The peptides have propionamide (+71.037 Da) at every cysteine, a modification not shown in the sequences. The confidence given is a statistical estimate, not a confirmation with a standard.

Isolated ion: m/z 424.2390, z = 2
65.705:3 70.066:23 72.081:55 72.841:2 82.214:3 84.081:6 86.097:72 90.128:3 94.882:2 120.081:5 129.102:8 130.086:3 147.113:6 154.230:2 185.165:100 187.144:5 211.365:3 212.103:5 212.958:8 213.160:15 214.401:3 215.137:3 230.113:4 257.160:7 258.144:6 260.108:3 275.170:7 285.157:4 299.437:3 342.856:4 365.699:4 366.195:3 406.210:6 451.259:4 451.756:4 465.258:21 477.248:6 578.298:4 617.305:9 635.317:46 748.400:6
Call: VIGTAMQK
Certainty: high
PTMs: none | Molecular formula: C36H66N10O11S | Mass error: +0.1 ppm | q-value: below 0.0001 | Precursor neutral mass: 846.463 Da
Assigned peaks: y1 147.113, y2 275.170, y3 406.210, y4 477.248, y5 578.298, y6 635.317, y7 748.400, b2 213.160, y1-H2O 129.102, y1-NH3 130.086, y2-H2O 257.160, y2-NH3 258.144, y6-H2O 617.305, y7-H2O^2 365.699, y7-NH3^2 366.195, a2 185.165, internal GTA-H2O 212.103, internal GTA 230.113, internal MQ 260.108, V immonium 72.081, K-NH3 immonium 84.081, L/I immonium 86.097

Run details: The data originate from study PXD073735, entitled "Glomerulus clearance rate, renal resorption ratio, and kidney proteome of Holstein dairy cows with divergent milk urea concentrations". Organism: Bos taurus. Experimental condition: strain: German Holstein; material: kidney cortex and medulla; medium: total mixed ration, 15% crude protein. The protease here was trypsin. Mass spectrometer: Q Exactive HF.